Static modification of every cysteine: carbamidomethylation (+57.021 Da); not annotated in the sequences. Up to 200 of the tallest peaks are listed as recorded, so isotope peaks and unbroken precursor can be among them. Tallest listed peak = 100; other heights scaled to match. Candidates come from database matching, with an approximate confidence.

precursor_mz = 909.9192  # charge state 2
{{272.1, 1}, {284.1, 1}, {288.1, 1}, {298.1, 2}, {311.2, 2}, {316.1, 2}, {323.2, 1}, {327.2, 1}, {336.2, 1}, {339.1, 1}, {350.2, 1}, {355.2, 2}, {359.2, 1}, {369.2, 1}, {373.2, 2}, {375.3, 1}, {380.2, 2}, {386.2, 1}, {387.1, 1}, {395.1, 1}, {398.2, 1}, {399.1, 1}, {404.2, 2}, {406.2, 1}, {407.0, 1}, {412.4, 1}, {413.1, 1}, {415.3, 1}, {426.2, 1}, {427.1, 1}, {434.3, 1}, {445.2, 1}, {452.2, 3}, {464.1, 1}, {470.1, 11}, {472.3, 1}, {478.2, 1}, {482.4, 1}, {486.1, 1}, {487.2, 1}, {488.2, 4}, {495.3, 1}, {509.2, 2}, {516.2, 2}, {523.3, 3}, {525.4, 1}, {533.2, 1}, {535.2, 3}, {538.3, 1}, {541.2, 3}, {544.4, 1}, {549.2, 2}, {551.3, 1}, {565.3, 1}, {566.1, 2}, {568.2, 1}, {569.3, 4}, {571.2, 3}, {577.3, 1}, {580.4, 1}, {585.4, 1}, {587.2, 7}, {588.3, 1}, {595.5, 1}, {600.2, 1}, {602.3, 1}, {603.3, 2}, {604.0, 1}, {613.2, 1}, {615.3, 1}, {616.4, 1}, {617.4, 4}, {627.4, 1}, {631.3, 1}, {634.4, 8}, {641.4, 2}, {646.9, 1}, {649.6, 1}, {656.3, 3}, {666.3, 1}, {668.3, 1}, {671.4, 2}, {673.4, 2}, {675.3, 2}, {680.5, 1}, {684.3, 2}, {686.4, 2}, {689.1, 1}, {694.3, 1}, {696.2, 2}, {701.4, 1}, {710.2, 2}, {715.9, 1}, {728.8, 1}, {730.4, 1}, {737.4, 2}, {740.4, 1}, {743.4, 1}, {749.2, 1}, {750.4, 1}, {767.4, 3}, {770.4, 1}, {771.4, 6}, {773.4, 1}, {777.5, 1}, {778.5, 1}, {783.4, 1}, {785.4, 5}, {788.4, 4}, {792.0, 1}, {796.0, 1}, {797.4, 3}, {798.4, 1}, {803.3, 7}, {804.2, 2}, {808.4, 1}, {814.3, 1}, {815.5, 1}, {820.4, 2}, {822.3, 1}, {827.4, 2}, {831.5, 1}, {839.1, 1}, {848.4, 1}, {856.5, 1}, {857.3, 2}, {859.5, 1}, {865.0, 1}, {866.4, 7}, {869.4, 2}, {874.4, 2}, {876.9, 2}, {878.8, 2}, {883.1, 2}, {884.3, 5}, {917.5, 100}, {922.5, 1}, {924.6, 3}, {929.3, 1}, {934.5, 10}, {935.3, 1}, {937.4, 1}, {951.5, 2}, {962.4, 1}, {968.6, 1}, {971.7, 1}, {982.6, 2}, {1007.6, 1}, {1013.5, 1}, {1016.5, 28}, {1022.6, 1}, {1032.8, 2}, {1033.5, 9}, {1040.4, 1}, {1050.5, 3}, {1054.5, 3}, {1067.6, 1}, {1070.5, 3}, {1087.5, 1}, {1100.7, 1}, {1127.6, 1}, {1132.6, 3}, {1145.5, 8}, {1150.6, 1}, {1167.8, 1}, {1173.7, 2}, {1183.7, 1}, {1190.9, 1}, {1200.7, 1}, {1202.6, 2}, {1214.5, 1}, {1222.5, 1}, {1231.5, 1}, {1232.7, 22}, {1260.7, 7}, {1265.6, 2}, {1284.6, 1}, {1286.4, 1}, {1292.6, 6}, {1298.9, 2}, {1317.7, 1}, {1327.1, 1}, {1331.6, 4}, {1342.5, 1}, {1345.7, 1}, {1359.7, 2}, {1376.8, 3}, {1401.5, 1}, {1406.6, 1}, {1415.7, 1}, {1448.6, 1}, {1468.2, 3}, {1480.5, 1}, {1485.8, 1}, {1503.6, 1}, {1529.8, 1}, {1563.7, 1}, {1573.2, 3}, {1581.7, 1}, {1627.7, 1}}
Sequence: EADGDVSEVPADVMSAAR
How sure: secure
Mods: none; Formula: C73H119N21O31S; Calculated mass: 1817.8102 Da; Mass error: +7.5 ppm; Backbone bonds with an ion: 10 of 17; Protein match: serine--tRNA ligase (CGC20_30630, A0A3S5H6H8); Location: 70-87; Species: Leishmania donovani; Observed mass: 1817.824 Da; Order taken from the database: E1-D3, G4-D5, M14-R18
Explained peaks:
298.1,b3-H2O
316.1,b3
470.1,b5-H2O
488.2,b5
535.2,y5
569.3,b6-H2O
587.2,b6
588.3,b6 isotope
634.4,y6
656.3,b7-H2O
785.4,b8-H2O
820.4,y8
884.3,b9-H2O
917.5,y9
1016.5,y10
1070.5,b11
1145.5,y11
1232.7,y12
1331.6,y13

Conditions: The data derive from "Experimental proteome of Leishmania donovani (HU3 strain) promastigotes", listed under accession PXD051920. The sample is from Leishmania donovani. Proteins were cut into peptides with trypsin. Which instrument? LTQ Orbitrap Velos. Expect fragment mass errors of up to 0.5 m/z.